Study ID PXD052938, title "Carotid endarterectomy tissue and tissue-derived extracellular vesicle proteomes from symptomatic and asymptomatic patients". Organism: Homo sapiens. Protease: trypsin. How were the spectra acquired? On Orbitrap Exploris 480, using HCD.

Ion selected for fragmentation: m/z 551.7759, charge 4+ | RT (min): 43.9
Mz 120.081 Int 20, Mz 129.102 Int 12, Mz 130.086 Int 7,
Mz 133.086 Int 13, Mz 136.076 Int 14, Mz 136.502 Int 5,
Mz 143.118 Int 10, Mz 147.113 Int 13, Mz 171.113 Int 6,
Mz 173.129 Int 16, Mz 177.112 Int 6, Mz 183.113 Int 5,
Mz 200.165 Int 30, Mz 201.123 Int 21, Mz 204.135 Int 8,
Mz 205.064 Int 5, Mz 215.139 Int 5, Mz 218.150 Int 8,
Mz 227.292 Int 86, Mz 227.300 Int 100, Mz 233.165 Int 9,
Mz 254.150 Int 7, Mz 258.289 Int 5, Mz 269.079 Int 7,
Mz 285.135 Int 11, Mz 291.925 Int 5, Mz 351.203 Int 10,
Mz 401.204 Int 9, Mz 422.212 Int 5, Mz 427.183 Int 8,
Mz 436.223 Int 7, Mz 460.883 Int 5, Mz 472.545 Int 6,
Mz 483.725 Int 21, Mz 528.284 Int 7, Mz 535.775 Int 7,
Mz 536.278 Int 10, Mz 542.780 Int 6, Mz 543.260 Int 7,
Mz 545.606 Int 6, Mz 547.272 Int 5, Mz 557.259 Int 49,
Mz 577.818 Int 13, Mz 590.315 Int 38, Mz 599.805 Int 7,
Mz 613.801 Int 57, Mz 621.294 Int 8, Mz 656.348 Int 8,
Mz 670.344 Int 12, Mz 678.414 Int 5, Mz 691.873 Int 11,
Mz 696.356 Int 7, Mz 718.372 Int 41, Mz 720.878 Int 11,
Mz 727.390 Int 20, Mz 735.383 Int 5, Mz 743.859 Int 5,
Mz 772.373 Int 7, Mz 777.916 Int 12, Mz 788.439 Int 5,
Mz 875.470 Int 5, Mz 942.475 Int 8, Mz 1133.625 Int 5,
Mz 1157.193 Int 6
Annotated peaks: 120.081 -> Imm-F, 129.102 -> y1-H2O+, 130.086 -> y1-NH3+, 147.113 -> y1+, 201.123 -> y2-NH3+, 218.150 -> y2+, 285.135 -> b2+, 427.183 -> b7++, 483.725 -> b8++, 535.775 -> p-CH4SO++++, 547.272 -> p-H2O++++, 557.259 -> b9++, 590.315 -> y6+, 613.801 -> b10++, 670.344 -> b11++, 718.372 -> y8+, 743.859 -> b12++, 772.373 -> b13++
Interpretation: FHQSDTHIFIIM[+15.9949]GASGDLAK (0.99)
Modifications: oxidation on M12
Elemental formula: C98H150N26O30S
Calculated monoisotopic mass: 2203.0732 Da
Precursor error: +0.6 ppm
Share of listed intensity explained: 38%
Bonds covered: 11 of 19
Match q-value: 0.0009
Protein: Glucose-6-phosphate 1-dehydrogenase (G6PD, P11413)
Neutral mass: 2203.074 Da
Specificity: one end was not made by the enzyme
Residues the ladder does not order: F1-H2, Q3-H7, S15-L18